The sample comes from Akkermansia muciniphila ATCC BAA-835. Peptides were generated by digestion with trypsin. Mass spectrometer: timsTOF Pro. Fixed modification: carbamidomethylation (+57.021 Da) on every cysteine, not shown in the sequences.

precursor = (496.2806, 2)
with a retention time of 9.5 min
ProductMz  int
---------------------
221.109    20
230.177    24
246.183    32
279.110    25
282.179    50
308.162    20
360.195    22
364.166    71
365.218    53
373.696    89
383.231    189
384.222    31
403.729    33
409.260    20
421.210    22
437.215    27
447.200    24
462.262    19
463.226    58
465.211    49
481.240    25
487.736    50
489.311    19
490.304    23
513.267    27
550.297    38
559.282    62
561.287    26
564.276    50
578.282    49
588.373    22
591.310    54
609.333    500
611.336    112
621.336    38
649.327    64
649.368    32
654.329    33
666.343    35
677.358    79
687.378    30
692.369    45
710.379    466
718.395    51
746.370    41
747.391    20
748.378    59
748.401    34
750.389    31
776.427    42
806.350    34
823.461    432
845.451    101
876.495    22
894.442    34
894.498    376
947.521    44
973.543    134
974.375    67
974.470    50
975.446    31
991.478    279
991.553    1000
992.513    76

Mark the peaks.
{"991.553": "precursor", "609.333": "b6", "710.379": "y6", "823.461": "y7", "894.498": "y8", "383.231": "b4", "845.451": "b8", "373.696": "b7^2+", "463.226": "int PEHV", "591.310": "b6-18", "365.218": "b4-18", "282.179": "b3", "465.211": "int TPEH", "692.369": "y6-18", "746.370": "b7", "403.729": "y7-17^2+", "246.183": "y2", "876.495": "y8-18", "462.262": "b5-18"}

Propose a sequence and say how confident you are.
PALTPEHVK
How sure: high
Not ruled out: none

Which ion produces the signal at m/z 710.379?
The peak at m/z 710.379 is the ion y6, which here means the last 6 residues (TPEHVK), charge 1+.

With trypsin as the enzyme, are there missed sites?
No.